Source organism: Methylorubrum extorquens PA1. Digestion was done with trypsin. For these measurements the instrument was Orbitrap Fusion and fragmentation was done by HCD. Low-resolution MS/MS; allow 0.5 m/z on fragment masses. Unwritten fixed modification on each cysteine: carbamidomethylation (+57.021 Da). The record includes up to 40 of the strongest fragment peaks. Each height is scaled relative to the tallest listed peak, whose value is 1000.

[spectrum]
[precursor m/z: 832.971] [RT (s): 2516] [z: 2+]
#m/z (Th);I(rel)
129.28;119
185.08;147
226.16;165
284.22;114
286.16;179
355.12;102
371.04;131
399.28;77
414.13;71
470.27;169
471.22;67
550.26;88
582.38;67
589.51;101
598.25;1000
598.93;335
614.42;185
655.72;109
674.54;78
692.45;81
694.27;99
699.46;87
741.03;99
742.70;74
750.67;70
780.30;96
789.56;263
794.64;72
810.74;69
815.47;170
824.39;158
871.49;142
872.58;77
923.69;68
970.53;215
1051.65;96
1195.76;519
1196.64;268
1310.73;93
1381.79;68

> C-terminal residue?
Residue: arginine (R).

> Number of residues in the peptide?
15 amino acid residues.

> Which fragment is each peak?
| m/z | ion |
|---|---|
| 614.42 | y5+ |
| 871.49 | y7+ +EQ |
| 970.53 | y8+ +V |
| 1195.76 | y10+ +PK |
| 598.25 | y10++ |
| 1310.73 | y11+ +D |
| 1381.79 | y12+ +A |
| 741.03 | y13++ +V |
| 185.08 | b2+ +IA |
| 284.22 | b3+ +V |
| 355.12 | b4+ +A |
| 470.27 | b5+ +D |
| 794.64 | b8+ +PKV |
| 923.69 | b9+ +E |
| 1051.65 | b10+ +Q |
| 286.16 | y2-NH3+ |
| 399.28 | y3-NH3+ |
| 589.51 | y10-H2O++ |
| 550.26 | y9++ or b6-NH3+ |
| 471.22 | b5+ iso1 |
| 872.58 | y7+ iso1 |
| 1196.64 | y10+ iso1 |

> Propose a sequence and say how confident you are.
IAVADPKVEQPTLQR
Chance of being right: 0.99

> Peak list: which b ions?
b2, b3, b4, b5, b8, b9 and b10.

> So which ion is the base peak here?
The signal at m/z 598.25 is annotated y10++: the last 10 residues (PKVEQPTLQR), charge 2+.

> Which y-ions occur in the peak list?
y5, y7, y8, y10, y11, y12 and y13.

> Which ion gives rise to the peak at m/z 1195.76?
m/z 1195.76 is due to y10+, that is, the last 10 residues (PKVEQPTLQR), charge 1+.